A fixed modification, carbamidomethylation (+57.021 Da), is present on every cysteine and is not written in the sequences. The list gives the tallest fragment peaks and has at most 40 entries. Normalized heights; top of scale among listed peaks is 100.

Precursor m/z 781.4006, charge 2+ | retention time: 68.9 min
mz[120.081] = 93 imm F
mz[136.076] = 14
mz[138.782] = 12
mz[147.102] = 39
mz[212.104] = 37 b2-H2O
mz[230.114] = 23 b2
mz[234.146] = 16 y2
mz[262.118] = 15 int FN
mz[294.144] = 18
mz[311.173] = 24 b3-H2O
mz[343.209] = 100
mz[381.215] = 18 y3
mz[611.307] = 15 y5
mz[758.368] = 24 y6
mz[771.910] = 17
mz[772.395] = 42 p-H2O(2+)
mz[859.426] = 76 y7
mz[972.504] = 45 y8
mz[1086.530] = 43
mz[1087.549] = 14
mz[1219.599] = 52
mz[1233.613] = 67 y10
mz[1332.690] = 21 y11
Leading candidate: QTVFNLTFTEFSK (secure)
Mods: none
Chemical formula: C73H108N16O22
Mass error: +2.7 ppm
Matched intensity: 63%
Bonds covered: 8 of 12
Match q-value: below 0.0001
Taxon: Brucella abortus
Precursor neutral mass: 1560.787 Da

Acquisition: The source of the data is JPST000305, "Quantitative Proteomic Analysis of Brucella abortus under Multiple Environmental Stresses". Biological source: Brucella abortus. Sample details: strain: 104-M; material: cells. Protein digestion was performed with trypsin. The mass spectrometer used for acquisition was Q Exactive.